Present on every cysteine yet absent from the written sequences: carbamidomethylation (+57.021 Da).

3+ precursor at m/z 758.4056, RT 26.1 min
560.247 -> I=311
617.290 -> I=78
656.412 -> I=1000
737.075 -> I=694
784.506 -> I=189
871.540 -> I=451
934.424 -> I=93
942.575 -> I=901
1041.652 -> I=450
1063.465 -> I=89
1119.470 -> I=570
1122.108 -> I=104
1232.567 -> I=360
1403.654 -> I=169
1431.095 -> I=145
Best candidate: AARETM(+15.99)EEQGLVASKPVAITR
Estimated probability: 0.90
Runners-up: -
Calculated mass: 2272.1845 Da
Mass error: +4.6 ppm
Cleavages seen: 6 of 20
Identified fragments: b10²⁺ = 560.247; y6 = 656.412; parent-CH4SO³⁺ = 737.075; y7 = 784.506; y8 = 871.540; y9 = 942.575; y10 = 1041.652; b10 = 1119.470; b11 = 1232.567

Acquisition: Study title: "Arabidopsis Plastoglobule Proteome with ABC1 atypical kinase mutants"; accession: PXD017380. Organism: Arabidopsis thaliana. Sample details: strain: Col-0; time: 2.5 weeks growth; medium: soil, 16 hour photoperiod. The proteins underwent trypsin digestion. The measurements were made on Q Exactive.